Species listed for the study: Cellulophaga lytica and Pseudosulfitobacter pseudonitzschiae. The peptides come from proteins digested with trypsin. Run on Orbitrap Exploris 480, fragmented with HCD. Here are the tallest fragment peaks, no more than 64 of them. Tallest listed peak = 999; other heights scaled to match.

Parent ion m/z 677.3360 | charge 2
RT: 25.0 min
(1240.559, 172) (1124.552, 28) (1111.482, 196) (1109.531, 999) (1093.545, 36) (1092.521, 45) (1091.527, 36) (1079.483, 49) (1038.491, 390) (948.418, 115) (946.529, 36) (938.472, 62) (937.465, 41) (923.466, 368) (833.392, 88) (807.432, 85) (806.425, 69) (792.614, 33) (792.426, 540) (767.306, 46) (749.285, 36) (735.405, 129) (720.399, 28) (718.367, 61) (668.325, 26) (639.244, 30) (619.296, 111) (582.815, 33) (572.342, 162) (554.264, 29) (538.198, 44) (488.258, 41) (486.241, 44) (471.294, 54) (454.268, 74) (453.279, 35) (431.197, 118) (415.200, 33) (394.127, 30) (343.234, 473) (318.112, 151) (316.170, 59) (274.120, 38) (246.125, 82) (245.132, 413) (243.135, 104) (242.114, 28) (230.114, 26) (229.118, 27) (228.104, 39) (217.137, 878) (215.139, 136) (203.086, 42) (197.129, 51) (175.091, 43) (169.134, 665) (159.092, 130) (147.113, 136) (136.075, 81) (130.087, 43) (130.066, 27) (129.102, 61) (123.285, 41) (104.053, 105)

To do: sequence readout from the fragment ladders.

Precursor (2+) at m/z 677.3360: neutral mass 1352.657 Da.

y series, read from the C-terminus, beginning at water plus a proton (19.018):
y1 147.113: +128.095 = K
y3 343.234: +196.121 = possibly P + V
y4 471.294: +128.060 = Q
y5 572.342: +101.048 = T
y6 735.405: +163.063 = Y
y7 792.426: +57.021 = G
y8 923.466: +131.040 = M
y9 1038.491: +115.025 = D
y10 1109.531: +71.040 = A
From the last y ion to the intact peptide (MH+): 244.13 = possibly F + P, or L/I + M

b series, N-terminal residue first, counted from a proton (1.007):
b2 245.132: +244.125 = possibly F + P, or L/I + M
b3 316.170: +71.038 = A
b4 431.197: +115.027 = D

That gives [244.125]ADMGYTQ[196.121]K; these steps do not settle the rest.

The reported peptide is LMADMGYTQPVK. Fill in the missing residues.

LM accounts for the 244.125 gap (calc. 244.125).
PV accounts for the 196.121 gap (calc. 196.121).
Its calculated mass is 1352.647 Da, and the precursor gives 1352.657.

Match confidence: 99%
Fragment annotation:
imm M	104.053
y1-H2O	129.102
y1-NH3	130.087
imm Y	136.075
y1	147.113
internal PV-CO	169.134
internal MA-CO	175.091
internal PV	197.129
internal MA	203.086
a2	217.137
internal TQ	230.114
b2	245.132
b3	316.170
internal MAD	318.112
y3	343.234
b4	431.197
y4-NH3	454.268
y4	471.294
y5	572.342
p-H2O++	668.325
y6	735.405
y7	792.426
y8	923.466
y9	1038.491
y10-H2O	1091.527
y10-H2O 13C	1092.521
y10	1109.531